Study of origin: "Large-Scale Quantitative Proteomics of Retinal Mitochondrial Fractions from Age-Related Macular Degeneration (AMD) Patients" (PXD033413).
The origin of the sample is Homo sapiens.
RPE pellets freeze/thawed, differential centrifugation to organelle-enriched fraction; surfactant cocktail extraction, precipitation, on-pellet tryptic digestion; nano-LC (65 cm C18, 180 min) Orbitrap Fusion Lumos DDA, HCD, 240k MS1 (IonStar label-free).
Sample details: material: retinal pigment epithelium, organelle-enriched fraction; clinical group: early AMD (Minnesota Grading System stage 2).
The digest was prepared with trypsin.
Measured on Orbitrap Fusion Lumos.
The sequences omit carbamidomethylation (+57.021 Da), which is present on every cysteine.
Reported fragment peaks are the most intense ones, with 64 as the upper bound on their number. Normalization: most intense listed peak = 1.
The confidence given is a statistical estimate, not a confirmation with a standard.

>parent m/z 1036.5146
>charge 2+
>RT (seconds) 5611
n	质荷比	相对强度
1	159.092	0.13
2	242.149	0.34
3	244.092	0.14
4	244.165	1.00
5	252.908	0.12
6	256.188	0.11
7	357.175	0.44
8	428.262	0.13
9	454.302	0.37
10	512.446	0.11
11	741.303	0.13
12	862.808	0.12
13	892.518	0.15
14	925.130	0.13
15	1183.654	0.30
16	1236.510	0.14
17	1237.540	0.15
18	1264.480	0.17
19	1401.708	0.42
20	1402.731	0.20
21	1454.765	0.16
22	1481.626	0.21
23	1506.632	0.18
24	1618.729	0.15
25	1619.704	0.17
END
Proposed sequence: IQDWQSMYQSTHIPIPK (prob. 90%)
Modified residues: none
Formula: C94H142N24O27S
Monoisotopic mass: 2071.0197 Da
Mass error: -2.4 ppm
Bond coverage: 7 of 16
From protein: WASH complex subunit 5 (WASHC5, Q12768)
Protein positions: 794-810
Species: Homo sapiens
Order taken from the database: I1-Q2, W4-Q5, S6-M7, Y8-Q9, S10-I13, P14-I15, P16-K17
Peak identities: 244.165 (y2), 454.302 (y4), 892.518 (y8), 1183.654 (y10), 1401.708 (y12), 242.149 (b2), 357.175 (b3), 1618.729 (b13), 244.092 (int(QD)), 159.092 (immonium W)